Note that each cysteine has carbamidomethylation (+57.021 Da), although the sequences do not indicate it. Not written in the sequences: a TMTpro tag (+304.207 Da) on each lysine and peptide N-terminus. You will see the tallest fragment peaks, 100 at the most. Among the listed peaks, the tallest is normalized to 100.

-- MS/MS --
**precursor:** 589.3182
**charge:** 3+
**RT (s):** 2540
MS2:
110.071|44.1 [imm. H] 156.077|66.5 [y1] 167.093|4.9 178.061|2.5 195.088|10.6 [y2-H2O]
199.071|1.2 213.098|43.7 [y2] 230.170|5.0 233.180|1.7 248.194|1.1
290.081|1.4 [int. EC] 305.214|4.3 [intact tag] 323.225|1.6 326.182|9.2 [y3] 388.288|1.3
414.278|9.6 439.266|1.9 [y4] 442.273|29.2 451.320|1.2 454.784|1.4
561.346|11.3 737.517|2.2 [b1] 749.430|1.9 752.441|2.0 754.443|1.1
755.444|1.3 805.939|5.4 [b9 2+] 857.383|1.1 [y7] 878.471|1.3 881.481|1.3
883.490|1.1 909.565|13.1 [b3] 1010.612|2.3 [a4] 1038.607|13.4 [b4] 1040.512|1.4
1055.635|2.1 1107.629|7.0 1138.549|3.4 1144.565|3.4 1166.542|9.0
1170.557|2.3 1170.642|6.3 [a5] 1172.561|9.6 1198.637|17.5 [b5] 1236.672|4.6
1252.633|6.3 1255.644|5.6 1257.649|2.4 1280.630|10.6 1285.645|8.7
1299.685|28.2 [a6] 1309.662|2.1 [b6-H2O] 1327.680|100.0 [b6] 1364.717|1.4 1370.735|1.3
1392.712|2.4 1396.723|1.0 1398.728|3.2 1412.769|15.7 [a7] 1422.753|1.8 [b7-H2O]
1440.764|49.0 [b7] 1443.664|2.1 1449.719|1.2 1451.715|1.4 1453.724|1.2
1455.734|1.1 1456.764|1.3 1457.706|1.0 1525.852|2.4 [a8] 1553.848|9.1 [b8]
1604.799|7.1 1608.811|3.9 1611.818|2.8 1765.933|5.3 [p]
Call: KGDECELLGH 99%
Mods: only the fixed ones | Monoisotopic mass: 1764.9326 Da | Precursor mass error: +0.1 ppm | Explained intensity: 71% | Bond coverage: 8 of 9 | Organism: Rattus norvegicus | Neutral mass: 1764.933 Da

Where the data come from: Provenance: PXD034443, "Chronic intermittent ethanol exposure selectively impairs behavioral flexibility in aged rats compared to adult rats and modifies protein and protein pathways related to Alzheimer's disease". This sample is of Rattus norvegicus origin. Experimental condition: material: hippocampus; time: young adult (8 weeks old at start); tmt mix: ethanol gavage and water gavage rats; fraction: 20. Digestion protease: trypsin. Measurements were performed with Q Exactive HF as the instrument.